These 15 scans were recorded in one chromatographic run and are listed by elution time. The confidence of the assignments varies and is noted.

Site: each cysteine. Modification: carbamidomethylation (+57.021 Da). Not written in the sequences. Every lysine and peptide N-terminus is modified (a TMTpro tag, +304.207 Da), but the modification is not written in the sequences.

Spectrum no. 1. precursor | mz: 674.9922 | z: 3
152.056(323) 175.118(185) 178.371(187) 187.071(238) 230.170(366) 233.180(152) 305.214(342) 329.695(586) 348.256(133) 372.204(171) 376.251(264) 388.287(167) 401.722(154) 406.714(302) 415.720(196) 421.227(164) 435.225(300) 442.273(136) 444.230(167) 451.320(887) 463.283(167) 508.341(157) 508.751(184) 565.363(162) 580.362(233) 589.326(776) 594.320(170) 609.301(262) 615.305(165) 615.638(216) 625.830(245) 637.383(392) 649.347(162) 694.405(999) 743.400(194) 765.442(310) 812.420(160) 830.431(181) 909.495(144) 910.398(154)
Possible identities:
1. ASGS(ph)PGSGEGSAGGEK	almost certain
Theoretical neutral mass: 2021.9552 Da
Share of listed intensity explained: 50%
Bond coverage: 8 of 15
Source protein: Transcription intermediary factor 1-beta (Trim28, Q62318)
Location: 20-35
Explained peaks: 451.320 -> y(1) | 580.362 -> y(2) | 637.383 -> y(3) | 694.405 -> y(4) | 765.442 -> y(5) | 909.495 -> y(7) | 376.251 -> b(1) | 463.283 -> b(2) | 589.326 -> b(4)-H3PO4 | 743.400 -> b(6)-H3PO4 | 830.431 -> b(7)-H3PO4 | 910.398 -> b(7)-H2O | 348.256 -> a(1) | 187.071 -> internal GE | 305.214 -> cleaved tag

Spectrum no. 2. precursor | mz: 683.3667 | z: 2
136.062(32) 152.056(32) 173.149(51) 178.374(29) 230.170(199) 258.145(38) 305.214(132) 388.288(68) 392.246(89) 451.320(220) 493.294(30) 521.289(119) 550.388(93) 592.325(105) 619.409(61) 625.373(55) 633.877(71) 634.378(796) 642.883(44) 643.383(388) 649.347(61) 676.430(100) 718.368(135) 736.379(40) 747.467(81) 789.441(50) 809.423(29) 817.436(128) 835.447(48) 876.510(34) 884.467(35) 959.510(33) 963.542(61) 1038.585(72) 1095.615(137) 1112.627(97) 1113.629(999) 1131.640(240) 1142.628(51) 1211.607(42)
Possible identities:
1. SEAGS(ph)VK	about even
Explained peaks: 451.320 -> y(1) | 550.388 -> y(2) | 392.246 -> b(1) | 521.289 -> b(2) | 592.325 -> b(3) | 649.347 -> b(4) | 619.409 -> y(3)-H3PO4 | 676.430 -> y(4)-H3PO4 | 747.467 -> y(5)-H3PO4 | 876.510 -> y(6)-H3PO4 | 718.368 -> b(5)-H3PO4 | 817.436 -> b(6)-H3PO4 | 493.294 -> a(2) | 634.378 -> p-H3PO4 2+ | 305.214 -> cleaved tag

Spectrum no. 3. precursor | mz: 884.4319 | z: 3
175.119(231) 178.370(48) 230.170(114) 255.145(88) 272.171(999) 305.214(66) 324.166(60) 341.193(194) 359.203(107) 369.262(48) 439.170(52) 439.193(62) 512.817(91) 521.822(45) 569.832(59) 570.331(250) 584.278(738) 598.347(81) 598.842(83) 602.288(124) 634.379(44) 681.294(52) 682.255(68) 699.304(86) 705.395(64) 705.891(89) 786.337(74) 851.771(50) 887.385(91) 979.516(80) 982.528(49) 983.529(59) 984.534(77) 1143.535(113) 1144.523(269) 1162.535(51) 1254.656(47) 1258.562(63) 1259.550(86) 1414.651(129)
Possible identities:
1. KEASDGTDKAPT(ph)DS(ph)R as its M+1 isotope	less likely
2. MEAAGDPY(ph)QASLQPRRHSPR	less likely
3. KEASDGT(ph)DKAPTDS(ph)R as its M+1 isotope	less likely
Explained peaks for the leading candidate: 175.119 -> y(1) | 369.262 -> b(1) 2+ | 512.817 -> b(4) 2+ | 570.331 -> b(5) 2+ | 598.842 -> b(6) 2+ | 305.214 -> cleaved tag

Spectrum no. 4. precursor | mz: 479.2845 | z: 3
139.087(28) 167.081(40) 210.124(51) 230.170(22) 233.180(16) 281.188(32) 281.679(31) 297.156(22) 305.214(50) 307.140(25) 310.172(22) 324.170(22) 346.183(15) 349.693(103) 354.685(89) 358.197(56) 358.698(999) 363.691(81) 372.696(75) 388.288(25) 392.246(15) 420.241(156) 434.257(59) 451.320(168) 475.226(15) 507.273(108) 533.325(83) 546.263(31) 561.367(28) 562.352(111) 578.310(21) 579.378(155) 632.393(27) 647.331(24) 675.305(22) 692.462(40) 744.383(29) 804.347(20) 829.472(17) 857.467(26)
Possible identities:
1. DSAS(-h2o)PIQK	highly likely
Theoretical neutral mass: 1434.8328 Da
Share of listed intensity explained: 33%
Bond coverage: 7 of 7
Source protein: Treacle protein (Tcof1, O08784)
Location: 1300-1307
Explained peaks: 451.320 -> y(1) | 579.378 -> y(2) | 692.462 -> y(3) | 420.241 -> b(1) | 507.273 -> b(2) | 578.310 -> b(3) | 647.331 -> b(4) | 744.383 -> b(5) | 857.467 -> b(6) | 561.367 -> y(2)-H2O | 562.352 -> y(2)-NH3 | 281.679 -> y(2)-NH3 2+ | 392.246 -> a(1) | 829.472 -> a(6) | 305.214 -> cleaved tag

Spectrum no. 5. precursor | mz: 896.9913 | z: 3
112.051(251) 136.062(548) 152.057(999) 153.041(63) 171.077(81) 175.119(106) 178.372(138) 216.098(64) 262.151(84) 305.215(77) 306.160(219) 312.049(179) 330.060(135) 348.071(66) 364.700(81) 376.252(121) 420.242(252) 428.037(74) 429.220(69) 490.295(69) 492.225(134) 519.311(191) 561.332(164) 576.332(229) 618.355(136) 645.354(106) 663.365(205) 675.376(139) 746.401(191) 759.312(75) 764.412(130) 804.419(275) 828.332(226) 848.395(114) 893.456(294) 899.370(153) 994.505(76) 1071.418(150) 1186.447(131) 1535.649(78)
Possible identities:
1. DVGSTETSQDGDAS(ph)S(ph)S(ph)EGEMR	less likely
2. DVGSTETS(ph)QDGDAS(ph)S(ph)SEGEMR	less likely
3. DVGSTETS(ph)QDGDAS(ph)SS(ph)EGEMR	less likely
4. DVGSTETS(ph)QDGDASS(ph)S(ph)EGEMR	less likely
Source protein: PHD finger protein 23 (Phf23, Q8BSN5)
Location: 300-320
Explained peaks for the leading candidate: 175.119 -> y(1) | 306.160 -> y(2) | 492.225 -> y(4) | 420.242 -> b(1) | 519.311 -> b(2) | 576.332 -> b(3) | 663.365 -> b(4) | 764.412 -> b(5) | 893.456 -> b(6) | 994.505 -> b(7) | 645.354 -> b(4)-H2O | 746.401 -> b(5)-H2O | 305.215 -> cleaved tag

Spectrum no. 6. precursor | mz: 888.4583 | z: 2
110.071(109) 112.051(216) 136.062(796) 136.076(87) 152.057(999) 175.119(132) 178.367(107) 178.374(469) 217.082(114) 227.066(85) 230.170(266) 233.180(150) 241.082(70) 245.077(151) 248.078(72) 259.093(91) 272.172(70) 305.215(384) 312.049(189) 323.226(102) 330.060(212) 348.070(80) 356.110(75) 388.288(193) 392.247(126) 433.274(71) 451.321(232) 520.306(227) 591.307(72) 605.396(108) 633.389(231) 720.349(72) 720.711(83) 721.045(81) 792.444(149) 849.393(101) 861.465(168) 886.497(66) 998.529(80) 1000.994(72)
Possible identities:
1. SQLPSS(ph)PEDK	highly likely
2. SQLPS(ph)SPEDK	less likely
Theoretical neutral mass: 1774.8999 Da
Share of listed intensity explained: 24%
Bond coverage: 5 of 9
Source protein: Eukaryotic translation initiation factor 4E-binding protein 1 (Eif4ebp1, Q60876)
Location: 95-104
Explained peaks for the leading candidate: 451.321 -> y(1) | 792.444 -> y(4) | 392.247 -> b(1) | 520.306 -> b(2) | 633.389 -> b(3) | 861.465 -> y(5)-H3PO4 | 886.497 -> b(6)-H3PO4 | 605.396 -> a(3) | 305.215 -> cleaved tag

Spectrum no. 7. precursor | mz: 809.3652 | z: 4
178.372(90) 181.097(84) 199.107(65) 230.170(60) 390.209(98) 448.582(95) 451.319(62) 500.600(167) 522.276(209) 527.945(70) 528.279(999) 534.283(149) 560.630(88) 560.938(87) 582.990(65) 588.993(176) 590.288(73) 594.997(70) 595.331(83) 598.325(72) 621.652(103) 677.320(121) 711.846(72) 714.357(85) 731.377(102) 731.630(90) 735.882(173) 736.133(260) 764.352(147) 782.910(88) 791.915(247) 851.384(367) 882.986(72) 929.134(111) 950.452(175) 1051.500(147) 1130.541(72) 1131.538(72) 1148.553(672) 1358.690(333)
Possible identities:
1. LREQGTESRS(ph)S(ph)T(ph)PLPTVSSSAENTR	less likely
2. LREQGTES(ph)RSS(ph)T(ph)PLPTVSSSAENTR	less likely
3. LREQGTES(ph)RS(ph)ST(ph)PLPTVSSSAENTR	less likely
4. LREQGT(ph)ESRS(ph)ST(ph)PLPTVSSSAENTR	less likely
Explained peaks for the leading candidate: 390.209 -> y(3) | 590.288 -> y(5) | 677.320 -> y(6) | 764.352 -> y(7) | 851.384 -> y(8) | 950.452 -> y(9) | 1051.500 -> y(10) | 1148.553 -> y(11) | 1358.690 -> y(13) | 1130.541 -> y(11)-H2O | 1131.538 -> y(11)-H2O 13C

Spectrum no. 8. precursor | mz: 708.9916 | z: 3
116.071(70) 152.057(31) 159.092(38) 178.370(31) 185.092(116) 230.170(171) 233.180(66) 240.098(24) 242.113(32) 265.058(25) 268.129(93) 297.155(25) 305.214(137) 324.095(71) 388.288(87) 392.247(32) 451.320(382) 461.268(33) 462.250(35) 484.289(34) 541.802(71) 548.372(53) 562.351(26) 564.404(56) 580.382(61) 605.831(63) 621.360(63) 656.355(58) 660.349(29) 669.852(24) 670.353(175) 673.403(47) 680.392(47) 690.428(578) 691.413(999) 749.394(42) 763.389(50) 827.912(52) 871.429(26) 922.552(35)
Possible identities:
1. DKDDQEWESTS(ph)P	highly likely
Theoretical neutral mass: 2123.9546 Da
Share of listed intensity explained: 22%
Bond coverage: 8 of 11
Source protein: Death-associated protein 1 (Dap, Q91XC8)
Location: 41-52
Explained peaks: 116.071 -> y(1) | 484.289 -> b(3) 2+ | 541.802 -> b(4) 2+ | 605.831 -> b(5) 2+ | 670.353 -> b(6) 2+ | 763.389 -> b(7) 2+ | 827.912 -> b(8) 2+ | 871.429 -> b(9) 2+ | 185.092 -> y(2)-H3PO4 | 265.058 -> y(2)-H2O | 392.247 -> a(1) | 159.092 -> imm(W) | 305.214 -> cleaved tag

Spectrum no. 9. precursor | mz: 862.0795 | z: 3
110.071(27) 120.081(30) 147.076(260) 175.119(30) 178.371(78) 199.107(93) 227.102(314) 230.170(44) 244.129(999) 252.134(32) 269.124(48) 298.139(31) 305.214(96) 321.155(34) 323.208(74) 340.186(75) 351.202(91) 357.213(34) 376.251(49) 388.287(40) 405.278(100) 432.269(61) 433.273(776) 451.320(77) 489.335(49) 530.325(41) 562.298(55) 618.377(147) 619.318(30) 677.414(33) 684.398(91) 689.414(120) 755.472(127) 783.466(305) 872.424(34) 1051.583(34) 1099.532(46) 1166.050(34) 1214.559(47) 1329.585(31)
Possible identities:
1. QPPGVPNGPSS(ph)PTNESAPELPQ	about even
2. QPPGVPNGPSSPTNES(ph)APELPQ	less likely
3. QPPGVPNGPS(ph)SPTNESAPELPQ	less likely
Source protein: WAS/WASL-interacting protein family member 2 (Wipf2, Q6PEV3)
Location: 257-278
Explained peaks for the leading candidate: 147.076 -> y(1) | 244.129 -> y(2) | 357.213 -> y(3) | 433.273 -> b(1) | 530.325 -> b(2) | 684.398 -> b(4) | 783.466 -> b(5) | 1051.583 -> b(8) | 227.102 -> y(2)-NH3 | 340.186 -> y(3)-NH3 | 405.278 -> a(1) | 755.472 -> a(5) | 199.107 -> internal PT | 252.134 -> internal PPG | 269.124 -> internal PNG | 298.139 -> internal APE | 351.202 -> internal PPGV | 562.298 -> internal PPGVPN | 305.214 -> cleaved tag

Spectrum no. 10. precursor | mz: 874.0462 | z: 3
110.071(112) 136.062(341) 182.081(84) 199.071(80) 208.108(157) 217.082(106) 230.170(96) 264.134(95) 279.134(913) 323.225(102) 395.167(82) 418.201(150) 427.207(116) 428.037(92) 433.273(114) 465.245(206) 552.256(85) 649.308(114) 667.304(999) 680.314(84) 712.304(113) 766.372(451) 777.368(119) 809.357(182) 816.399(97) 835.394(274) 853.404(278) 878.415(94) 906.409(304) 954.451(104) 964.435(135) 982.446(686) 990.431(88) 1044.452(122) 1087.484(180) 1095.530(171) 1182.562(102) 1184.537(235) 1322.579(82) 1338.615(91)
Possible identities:
1. CSDVSELSSS(ph)PPGPYHQEPY	more likely than not
2. CSDVSELSS(ph)SPPGPYHQEPY	less likely
Source protein: 5'-AMP-activated protein kinase subunit beta-1 (Prkab1, Q9R078)
Location: 173-192
Explained peaks for the leading candidate: 182.081 -> y(1) | 279.134 -> y(2) | 990.431 -> y(8) | 1087.484 -> y(9) | 1184.537 -> y(10) | 465.245 -> b(1) | 667.304 -> b(3) | 766.372 -> b(4) | 853.404 -> b(5) | 982.446 -> b(6) | 1095.530 -> b(7) | 1182.562 -> b(8) | 835.394 -> b(5)-H2O | 964.435 -> b(6)-H2O | 1338.615 -> b(10)-H3PO4 | 954.451 -> a(6) | 199.071 -> internal SE-H2O | 217.082 -> internal SE | 395.167 -> internal HQE | 552.256 -> internal PGPYH | 649.308 -> internal PPGPYH | 680.314 -> internal PGPYHQ | 110.071 -> imm(H)

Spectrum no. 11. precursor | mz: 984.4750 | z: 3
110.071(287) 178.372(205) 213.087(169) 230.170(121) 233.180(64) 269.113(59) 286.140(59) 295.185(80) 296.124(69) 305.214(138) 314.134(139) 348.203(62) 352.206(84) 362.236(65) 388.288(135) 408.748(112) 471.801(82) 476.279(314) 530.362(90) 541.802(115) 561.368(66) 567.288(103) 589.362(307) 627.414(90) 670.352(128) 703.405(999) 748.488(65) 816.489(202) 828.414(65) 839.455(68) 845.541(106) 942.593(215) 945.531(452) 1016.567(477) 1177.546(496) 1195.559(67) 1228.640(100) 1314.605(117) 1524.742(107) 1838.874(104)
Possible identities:
1. GGGLNLEAPDTPLHPTRPDSVSS(ph)SY	about even
2. GGGLNLEAPDTPLHPTRPDSVS(ph)SSY	less likely
3. GGGLNLEAPDTPLHPTRPDS(ph)VSSSY	less likely
4. GGGLNLEAPDTPLHPT(ph)RPDSVSSSY	less likely
Source protein: Protein transport protein Sec16A (Sec16a, E9QAT4)
Location: 523-547
Explained peaks for the leading candidate: 269.113 -> y(2) | 362.236 -> b(1) | 476.279 -> b(3) | 589.362 -> b(4) | 703.405 -> b(5) | 816.489 -> b(6) | 945.531 -> b(7) | 1016.567 -> b(8) | 1228.640 -> b(10) | 1177.546 -> y(11)-H3PO4 | 1314.605 -> y(12)-H3PO4 | 1524.742 -> y(14)-H3PO4 | 561.368 -> a(4) | 213.087 -> internal PD | 296.124 -> internal PDT-H2O | 314.134 -> internal PDT | 348.203 -> internal PLH | 567.288 -> internal PTRPD | 110.071 -> imm(H) | 305.214 -> cleaved tag

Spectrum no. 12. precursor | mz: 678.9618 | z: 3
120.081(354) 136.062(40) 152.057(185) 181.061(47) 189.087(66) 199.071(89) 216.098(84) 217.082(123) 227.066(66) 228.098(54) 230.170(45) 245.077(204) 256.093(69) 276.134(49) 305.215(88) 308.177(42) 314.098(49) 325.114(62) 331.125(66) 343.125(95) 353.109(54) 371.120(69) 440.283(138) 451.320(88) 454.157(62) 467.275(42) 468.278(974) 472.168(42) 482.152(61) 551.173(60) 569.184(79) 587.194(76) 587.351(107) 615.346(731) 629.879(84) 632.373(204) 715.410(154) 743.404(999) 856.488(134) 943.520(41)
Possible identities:
1. YFQISQDEDGSES(-h2o)ED	less likely
2. YFQISQDEDGSESE(-h2o)D	less likely
3. YFQISQDEDGSESED(-h2o)	less likely
Explained peaks for the leading candidate: 468.278 -> b(1) | 615.346 -> b(2) | 743.404 -> b(3) | 856.488 -> b(4) | 943.520 -> b(5) | 245.077 -> y(2)-H2O | 314.098 -> y(3)-H2O | 587.194 -> y(6)-H2O | 440.283 -> a(1) | 587.351 -> a(2) | 715.410 -> a(3) | 181.061 -> internal ES(-h2o)-H2O | 189.087 -> internal SE-CO | 199.071 -> internal ES(-h2o) | 216.098 -> internal SQ | 217.082 -> internal SE | 276.134 -> internal FQ | 331.125 -> internal SQD | 343.125 -> internal GSES(-h2o) | 120.081 -> imm(F) | 305.215 -> cleaved tag

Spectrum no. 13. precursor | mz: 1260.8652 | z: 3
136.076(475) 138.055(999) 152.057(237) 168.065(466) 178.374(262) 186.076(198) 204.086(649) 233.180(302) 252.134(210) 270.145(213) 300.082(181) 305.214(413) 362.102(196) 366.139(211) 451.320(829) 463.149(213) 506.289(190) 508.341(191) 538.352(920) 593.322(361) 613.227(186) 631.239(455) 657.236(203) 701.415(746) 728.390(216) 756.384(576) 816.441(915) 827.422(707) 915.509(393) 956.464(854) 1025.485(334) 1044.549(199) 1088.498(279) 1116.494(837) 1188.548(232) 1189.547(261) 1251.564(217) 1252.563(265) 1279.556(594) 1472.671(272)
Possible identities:
1. SNSYAECYPATMDDMAVDS(ph)DEEVDYSK	highly likely
2. SNSYAECYPAT(ph)MDDMAVDSDEEVDYSK	less likely
Theoretical neutral mass: 3779.5699 Da
Share of listed intensity explained: 70%
Bond coverage: 13 of 26
Source protein: Protein Red (Ik, Q9Z1M8)
Location: 442-468
Explained peaks for the leading candidate: 451.320 -> y(1) | 538.352 -> y(2) | 701.415 -> y(3) | 816.441 -> y(4) | 915.509 -> y(5) | 1044.549 -> y(6) | 506.289 -> b(2) | 593.322 -> b(3) | 756.384 -> b(4) | 827.422 -> b(5) | 956.464 -> b(6) | 1116.494 -> b(7) | 1279.556 -> b(8) | 1472.671 -> y(10)-H3PO4 | 728.390 -> a(4) | 1088.498 -> a(7) | 1251.564 -> a(8) | 252.134 -> internal PAT-H2O | 270.145 -> internal PAT | 362.102 -> internal MDD | 463.149 -> internal TMDD | 631.239 -> internal PATMDD | 136.076 -> imm(Y) | 305.214 -> cleaved tag | 1252.563 -> a(8) 13C

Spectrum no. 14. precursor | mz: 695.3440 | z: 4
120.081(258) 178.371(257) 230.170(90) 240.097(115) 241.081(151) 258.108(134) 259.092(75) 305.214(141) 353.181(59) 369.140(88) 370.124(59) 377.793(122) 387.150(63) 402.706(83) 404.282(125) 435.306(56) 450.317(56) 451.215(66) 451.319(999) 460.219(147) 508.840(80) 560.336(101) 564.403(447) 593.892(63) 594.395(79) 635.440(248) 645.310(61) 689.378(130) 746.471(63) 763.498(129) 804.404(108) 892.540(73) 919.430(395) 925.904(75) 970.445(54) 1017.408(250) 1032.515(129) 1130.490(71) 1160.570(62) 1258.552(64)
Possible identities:
1. VSS(ph)EDDLQEEEQLEQAIK	about even
2. VS(ph)SEDDLQEEEQLEQAIK	about even
Source protein: Secretogranin-2 (Scg2, Q03517)
Location: 531-548
Explained peaks for the leading candidate: 451.319 -> y(1) | 564.403 -> y(2) | 635.440 -> y(3) | 763.498 -> y(4) | 892.540 -> y(5) | 404.282 -> b(1) | 1017.408 -> b(6) | 1130.490 -> b(7) | 1258.552 -> b(8) | 746.471 -> y(4)-NH3 | 560.336 -> b(3)-H3PO4 | 689.378 -> b(4)-H3PO4 | 804.404 -> b(5)-H3PO4 | 919.430 -> b(6)-H3PO4 | 1032.515 -> b(7)-H3PO4 | 1160.570 -> b(8)-H3PO4 | 240.097 -> internal QE-H2O | 241.081 -> internal EE-H2O | 258.108 -> internal QE | 259.092 -> internal EE | 369.140 -> internal QEE-H2O | 387.150 -> internal QEE | 305.214 -> cleaved tag

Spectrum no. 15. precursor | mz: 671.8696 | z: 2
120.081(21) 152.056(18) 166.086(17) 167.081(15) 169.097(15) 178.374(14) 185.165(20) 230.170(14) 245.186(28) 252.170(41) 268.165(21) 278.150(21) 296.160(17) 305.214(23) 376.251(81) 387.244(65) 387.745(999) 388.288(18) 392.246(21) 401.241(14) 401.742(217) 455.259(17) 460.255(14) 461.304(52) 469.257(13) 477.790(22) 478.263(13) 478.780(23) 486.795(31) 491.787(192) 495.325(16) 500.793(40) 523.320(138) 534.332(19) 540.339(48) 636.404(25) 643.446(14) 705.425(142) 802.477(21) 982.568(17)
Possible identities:
1. AFLS(ph)PPTLL	almost certain
Theoretical neutral mass: 1341.7270 Da
Share of listed intensity explained: 23%
Bond coverage: 5 of 8
Source protein: Melanoma inhibitory activity protein 2 (Mia2, Q91ZV0)
Location: 1128-1136
Explained peaks: 245.186 -> y(2) | 540.339 -> y(5) | 376.251 -> b(1) | 523.320 -> b(2) | 636.404 -> b(3) | 705.425 -> b(4)-H3PO4 | 802.477 -> b(5)-H3PO4 | 495.325 -> a(2) | 278.150 -> internal PPT-H2O | 296.160 -> internal PPT | 120.081 -> imm(F) | 305.214 -> cleaved tag

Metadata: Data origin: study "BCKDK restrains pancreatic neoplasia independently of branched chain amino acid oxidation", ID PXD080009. The analysed material came from Mus musculus. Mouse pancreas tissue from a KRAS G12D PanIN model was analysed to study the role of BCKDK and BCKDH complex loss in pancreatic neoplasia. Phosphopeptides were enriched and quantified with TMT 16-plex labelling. Sample details: material: pancreas tissue; extract: phosphopeptide enrichment (Fe-NTA). The peptides result from digestion with trypsin. Fragmentation: HCD; instrument: Orbitrap Fusion Lumos.